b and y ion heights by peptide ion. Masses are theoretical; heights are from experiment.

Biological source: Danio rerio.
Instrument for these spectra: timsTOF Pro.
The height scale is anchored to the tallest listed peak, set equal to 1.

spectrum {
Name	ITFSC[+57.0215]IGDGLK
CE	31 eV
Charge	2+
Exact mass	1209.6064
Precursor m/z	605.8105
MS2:
317.218|0.70[y3]  489.267|0.55[y5]  602.351|1.00[y6]
722.354|0.22[b6]  762.381|0.22[y7]  849.413|0.58[y8]
996.482|1.00[y9]  1097.530|0.67[y10]
}

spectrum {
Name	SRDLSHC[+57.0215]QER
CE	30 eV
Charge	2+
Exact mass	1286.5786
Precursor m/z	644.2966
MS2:
359.167|1.00[b3]  432.220|0.34[y3]  559.283|0.61[b5]
592.251|0.16[y4]  696.342|0.30[b6]  729.310|0.09[y5]
816.342|0.31[y6]  856.373|0.61[b7]  929.426|0.09[y7]
1113.474|0.29[b9]
}

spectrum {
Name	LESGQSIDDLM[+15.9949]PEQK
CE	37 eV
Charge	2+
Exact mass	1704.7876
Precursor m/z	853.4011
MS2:
275.171|0.72[y2]  330.166|0.69[b3]  404.214|0.34[y3]
501.267|0.34[y4]  515.246|0.38[b5]  602.278|1.00[b6]
648.302|0.51[y5]  715.362|0.76[b7]  761.386|0.28[y6]
876.413|0.15[y7]  991.440|0.42[y8]  1104.524|0.20[y9]
1191.556|0.57[y10]  1205.535|0.64[b11]  1302.588|0.28[b12]
}

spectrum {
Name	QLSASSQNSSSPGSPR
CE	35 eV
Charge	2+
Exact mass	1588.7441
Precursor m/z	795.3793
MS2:
272.172|0.67[y2]  329.182|0.40[b3]  400.219|0.58[b4]
416.225|0.42[y4]  513.278|0.54[y5]  574.283|0.33[b6]
600.310|0.13[y6]  687.342|0.43[y7]  702.342|1.00[b7]
774.374|0.57[y8]  816.385|0.14[b8]  888.417|0.28[y9]
903.417|0.12[b9]  990.449|0.14[b10]  1016.476|0.24[y10]
1190.540|0.14[y12]  1348.609|0.37[y14]
}

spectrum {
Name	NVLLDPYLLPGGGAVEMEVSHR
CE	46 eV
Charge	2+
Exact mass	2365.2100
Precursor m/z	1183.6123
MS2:
327.203|1.00[b3]  399.210|0.42[y3]  440.287|0.84[b4]
498.278|0.29[y4]  555.314|0.52[b5]  627.321|0.59[y5]
652.366|0.16[b6]  758.361|0.55[y6]  815.430|0.19[b7]
887.404|0.38[y7]  928.514|0.30[b8]  986.472|0.30[y8]
1041.598|0.52[b9]  1138.651|0.38[b10]  1252.694|0.16[b12]
1325.627|1.00[y13]  1438.711|0.14[y14]
}

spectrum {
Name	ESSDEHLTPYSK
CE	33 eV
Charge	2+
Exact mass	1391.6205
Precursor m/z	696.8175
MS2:
234.145|0.59[y2]  397.208|0.26[y3]  494.261|0.82[y4]
595.309|0.92[y5]  708.393|0.64[y6]  798.326|0.56[b7]
845.452|0.77[y7]  899.374|0.23[b8]  974.494|1.00[y8]
1263.585|0.23[y11]
}

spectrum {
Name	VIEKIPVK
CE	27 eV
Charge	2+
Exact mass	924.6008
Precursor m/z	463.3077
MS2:
213.160|0.32[b2]  342.202|0.50[b3]  343.234|0.29[y3]
456.318|0.77[y4]  470.297|0.32[b4]  583.381|0.27[b5]
584.413|0.16[y5]  680.434|0.35[b6]  713.456|1.00[y6]
779.503|0.14[b7]  826.540|0.29[y7]
}

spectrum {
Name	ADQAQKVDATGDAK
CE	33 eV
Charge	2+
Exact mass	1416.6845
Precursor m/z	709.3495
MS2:
187.071|0.83[b2]  218.150|0.79[y2]  315.130|0.81[b3]
333.177|0.31[y3]  386.167|1.00[b4]  390.198|0.47[y4]
491.246|0.64[y5]  514.226|0.65[b5]  562.283|0.69[y6]
642.321|0.31[b6]  677.310|0.99[y7]  741.389|0.51[b7]
776.378|0.56[y8]  856.416|0.14[b8]  904.473|0.49[y9]
927.453|0.25[b9]  1032.532|0.25[y10]  1085.522|0.14[b11]
1103.569|0.43[y11]  1200.549|0.29[b12]  1271.586|0.26[b13]
}

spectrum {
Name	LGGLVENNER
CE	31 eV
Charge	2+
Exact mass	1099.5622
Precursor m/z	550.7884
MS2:
228.134|0.86[b3]  304.162|0.35[y2]  341.218|0.19[b4]
418.204|0.48[y3]  440.287|0.26[b5]  532.247|0.16[y4]
661.290|1.00[y5]  760.358|0.09[y6]  873.442|0.20[y7]
930.464|0.18[y8]  987.485|0.59[y9]
}

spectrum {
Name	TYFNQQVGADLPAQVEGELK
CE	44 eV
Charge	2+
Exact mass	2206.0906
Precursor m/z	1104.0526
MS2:
260.197|0.11[y2]  265.118|0.11[b2]  389.239|0.27[y3]
412.187|0.50[b3]  446.261|0.52[y4]  526.230|0.45[b4]
575.304|0.43[y5]  654.288|0.25[b5]  674.372|1.00[y6]
782.347|0.49[b6]  802.430|0.46[y7]  873.468|0.42[y8]
881.415|0.67[b7]  938.437|0.44[b8]  970.520|0.79[y9]
1009.474|0.23[b9]  1083.604|0.58[y10]  1124.501|0.26[b10]
1198.631|0.22[y11]  1237.585|0.17[b11]  1269.668|0.20[y12]
1326.690|0.12[y13]  1425.758|0.09[y14]  1632.802|0.11[b15]
}

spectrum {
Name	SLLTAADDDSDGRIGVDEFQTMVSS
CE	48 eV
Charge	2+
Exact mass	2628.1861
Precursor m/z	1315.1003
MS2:
292.150|0.31[y3]  314.207|0.62[b3]  415.255|0.34[b4]
423.191|1.00[y4]  486.292|0.37[b5]  524.238|0.62[y5]
557.329|0.14[b6]  672.356|0.38[b7]  787.383|0.65[b8]
799.365|0.78[y7]  928.408|0.83[y8]  989.442|0.71[b10]
1043.435|0.52[y9]  1142.503|0.14[y10]  1199.525|0.14[y11]
}